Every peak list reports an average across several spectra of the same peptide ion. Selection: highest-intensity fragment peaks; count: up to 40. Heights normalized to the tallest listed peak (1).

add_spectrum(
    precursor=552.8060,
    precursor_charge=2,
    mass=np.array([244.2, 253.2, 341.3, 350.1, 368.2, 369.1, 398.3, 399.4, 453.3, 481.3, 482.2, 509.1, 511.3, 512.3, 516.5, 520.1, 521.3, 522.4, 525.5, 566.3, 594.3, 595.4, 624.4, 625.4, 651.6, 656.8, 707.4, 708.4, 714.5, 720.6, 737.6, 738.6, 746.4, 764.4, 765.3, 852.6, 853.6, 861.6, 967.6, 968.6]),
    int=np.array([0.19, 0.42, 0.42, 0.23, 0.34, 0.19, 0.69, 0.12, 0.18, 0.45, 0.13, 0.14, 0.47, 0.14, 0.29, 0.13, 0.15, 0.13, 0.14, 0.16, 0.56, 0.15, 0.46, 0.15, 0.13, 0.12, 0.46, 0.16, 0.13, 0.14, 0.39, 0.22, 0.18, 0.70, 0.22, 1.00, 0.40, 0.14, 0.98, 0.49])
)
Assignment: HDDIILGPPK
Match confidence: confident, 99%
Next best: -
Explained intensity: 87% | Cleavages seen: 8 of 9 | From protein: Uncharacterized protein C14G10.04 (SPCC14G10.04, O74417) | Protein's organism: Schizosaccharomyces pombe | Residues whose order the peaks leave open: P9-K10
Peak assignments: 244.2 y(2)+ | 253.2 b(2)+ | 341.3 y(3)+ | 350.1 b(3)-H2O+ | 368.2 b(3)+ | 398.3 y(4)+ | 399.4 y(4)+ iso1 | 453.3 a(4)+ | 481.3 b(4)+ | 482.2 b(4)+ iso1 | 511.3 y(5)+ | 512.3 y(5)+ iso1 | 566.3 a(5)+ | 594.3 b(5)+ | 595.4 b(5)+ iso1 | 624.4 y(6)+ | 625.4 y(6)+ iso1 | 707.4 b(6)+ | 708.4 b(6)+ iso1 | 720.6 y(7)-NH3+ | 737.6 y(7)+ | 738.6 y(7)+ iso1 | 746.4 b(7)-H2O+ | 764.4 b(7)+ | 765.3 b(7)+ iso1 | 852.6 y(8)+ | 853.6 y(8)+ iso1 | 861.6 b(8)+ | 967.6 y(9)+ | 968.6 y(9)+ iso1

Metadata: Organism(s): Schizosaccharomyces pombe. Fragmentation: CID. MS2 resolution: low (0.5 m/z tolerance).